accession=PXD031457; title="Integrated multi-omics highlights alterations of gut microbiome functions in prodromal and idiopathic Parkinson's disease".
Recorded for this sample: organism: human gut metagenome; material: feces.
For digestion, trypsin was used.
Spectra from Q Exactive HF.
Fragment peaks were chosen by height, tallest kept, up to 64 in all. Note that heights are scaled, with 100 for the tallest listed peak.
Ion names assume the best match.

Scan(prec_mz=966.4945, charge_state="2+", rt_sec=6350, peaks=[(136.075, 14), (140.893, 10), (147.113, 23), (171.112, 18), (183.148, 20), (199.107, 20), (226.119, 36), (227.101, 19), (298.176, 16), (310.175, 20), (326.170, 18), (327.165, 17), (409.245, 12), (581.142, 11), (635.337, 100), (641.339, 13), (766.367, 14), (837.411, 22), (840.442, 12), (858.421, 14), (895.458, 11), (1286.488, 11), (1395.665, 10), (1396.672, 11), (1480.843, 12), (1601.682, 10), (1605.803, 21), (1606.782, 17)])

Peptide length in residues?
Its length is 17 residues.

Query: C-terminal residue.
Lysine, written K.

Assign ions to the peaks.
- 147.113: y1 +K
- 310.175: y2 +Y
- 409.245: y3 +V
- 635.337: y5 +PE
- 766.367: y6 +M
- 837.411: y7 +A
- 1395.665: y12
- 1605.803: y14 +PI
- 199.107: b2 +TP
- 327.165: b3 +Q
- 858.421: y15-H2O 2+
- 171.112: a2
- 226.119: int PQ
- 227.101: int PE
- 298.176: int PIS
- 326.170: int PEV
- 136.075: imm Y
- 1396.672: y12 isotope

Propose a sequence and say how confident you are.
TPQPISTLEQAMPEVYK 99%

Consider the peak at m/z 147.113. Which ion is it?
Identity of m/z 147.113: y1 - the last residue (K), charge 1+.

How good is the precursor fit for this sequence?
Calculation gives m/z 966.4928, hence an error of +1.8 ppm.

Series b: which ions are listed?
b2 and b3.